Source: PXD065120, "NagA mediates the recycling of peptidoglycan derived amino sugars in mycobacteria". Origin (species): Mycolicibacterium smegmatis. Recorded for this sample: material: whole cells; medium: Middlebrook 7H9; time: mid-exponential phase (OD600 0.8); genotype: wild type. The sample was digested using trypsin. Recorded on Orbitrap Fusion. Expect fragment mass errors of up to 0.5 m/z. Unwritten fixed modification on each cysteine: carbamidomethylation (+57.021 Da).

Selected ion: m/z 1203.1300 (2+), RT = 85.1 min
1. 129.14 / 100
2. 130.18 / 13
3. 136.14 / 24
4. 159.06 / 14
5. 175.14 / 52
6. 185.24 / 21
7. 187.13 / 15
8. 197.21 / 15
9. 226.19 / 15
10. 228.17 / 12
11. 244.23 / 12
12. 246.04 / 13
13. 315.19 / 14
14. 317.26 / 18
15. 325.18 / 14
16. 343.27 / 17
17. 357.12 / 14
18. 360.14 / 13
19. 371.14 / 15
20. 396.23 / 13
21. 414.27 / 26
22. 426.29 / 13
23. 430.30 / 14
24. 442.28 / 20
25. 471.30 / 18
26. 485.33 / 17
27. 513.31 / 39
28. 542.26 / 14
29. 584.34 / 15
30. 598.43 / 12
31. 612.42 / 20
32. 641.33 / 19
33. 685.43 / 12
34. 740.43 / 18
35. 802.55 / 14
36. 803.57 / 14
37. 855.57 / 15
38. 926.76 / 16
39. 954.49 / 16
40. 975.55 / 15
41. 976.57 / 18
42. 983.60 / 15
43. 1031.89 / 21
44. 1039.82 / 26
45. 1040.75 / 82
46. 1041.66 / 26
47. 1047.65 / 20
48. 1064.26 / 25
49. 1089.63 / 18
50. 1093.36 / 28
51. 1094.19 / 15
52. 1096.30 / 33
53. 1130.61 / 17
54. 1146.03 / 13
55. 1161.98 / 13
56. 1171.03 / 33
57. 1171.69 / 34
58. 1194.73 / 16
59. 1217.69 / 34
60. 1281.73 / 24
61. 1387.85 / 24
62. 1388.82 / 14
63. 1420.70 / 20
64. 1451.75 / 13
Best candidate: DVKPTGSAVVGLSM[Oxidation]AGSSALMLAAR
Conf.: 95%
Alternatives: n/a
Mods: oxidation on M14
Molecular formula: C101H177N29O34S2
Theoretical neutral mass: 2404.2454 Da
Explained intensity: 32%
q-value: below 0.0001
Protein: Esterase (MSMEI_6230, I7GFQ8)
Protein positions: 159-183
Species: Mycolicibacterium smegmatis
Residues the ladder does not order: P4-G6, A8-V9, G11-L12, S13-M14, G16-M21
Matched peaks: 175.14 -> y1+, 187.13 -> a2+, 197.21 -> b2-H2O+, 228.17 -> y2-H2O+, 246.04 -> y2+, 315.19 -> a3+, 317.26 -> y3+, 325.18 -> b3-H2O+, 343.27 -> b3+, 430.30 -> y4+, 513.31 -> a5+, 598.43 -> b6+, 641.33 -> y13++, 685.43 -> b7+, 855.57 -> b9+, 954.49 -> b10+, 976.57 -> y10+, 983.60 -> a11+ or y21++, 1047.65 -> y11+, 1096.30 -> y23++, 1146.03 -> y24++, 1281.73 -> y13+, 1451.75 -> y15+